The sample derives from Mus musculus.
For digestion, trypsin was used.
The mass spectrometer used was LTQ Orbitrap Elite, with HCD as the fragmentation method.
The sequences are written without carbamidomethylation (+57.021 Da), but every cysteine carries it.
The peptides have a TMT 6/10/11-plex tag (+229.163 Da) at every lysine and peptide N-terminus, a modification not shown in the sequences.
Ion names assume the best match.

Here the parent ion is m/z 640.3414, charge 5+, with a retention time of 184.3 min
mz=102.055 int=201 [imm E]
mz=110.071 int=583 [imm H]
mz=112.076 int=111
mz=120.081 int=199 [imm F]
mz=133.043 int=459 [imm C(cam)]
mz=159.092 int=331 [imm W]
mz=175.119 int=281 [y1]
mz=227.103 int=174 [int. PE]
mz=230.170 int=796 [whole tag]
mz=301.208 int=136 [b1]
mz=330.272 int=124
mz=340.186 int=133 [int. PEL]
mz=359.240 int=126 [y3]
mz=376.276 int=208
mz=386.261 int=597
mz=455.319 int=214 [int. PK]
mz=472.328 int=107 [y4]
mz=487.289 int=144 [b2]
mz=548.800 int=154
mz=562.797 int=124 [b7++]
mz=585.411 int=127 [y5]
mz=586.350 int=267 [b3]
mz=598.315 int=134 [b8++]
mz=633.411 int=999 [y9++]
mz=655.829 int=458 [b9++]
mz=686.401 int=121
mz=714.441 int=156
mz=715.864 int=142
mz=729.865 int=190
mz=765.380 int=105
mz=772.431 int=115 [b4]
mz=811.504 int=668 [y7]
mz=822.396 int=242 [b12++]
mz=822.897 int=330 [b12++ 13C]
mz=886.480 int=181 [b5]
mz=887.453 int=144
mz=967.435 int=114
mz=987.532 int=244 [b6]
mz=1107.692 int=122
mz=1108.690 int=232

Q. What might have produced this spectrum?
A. AWVWNTHADFADECPKPELLAIR (prob. 0.99)

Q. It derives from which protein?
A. Ran-specific GTPase-activating protein (Ranbp1, P34022), residues 119 to 141.

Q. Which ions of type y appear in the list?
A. y1, y3, y4, y5, y7 and y9.

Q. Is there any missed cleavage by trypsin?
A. Zero missed sites.

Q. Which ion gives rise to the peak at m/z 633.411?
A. The ion observed at m/z 633.411 is y9++. It represents the last 9 residues (PKPELLAIR), charge 2+.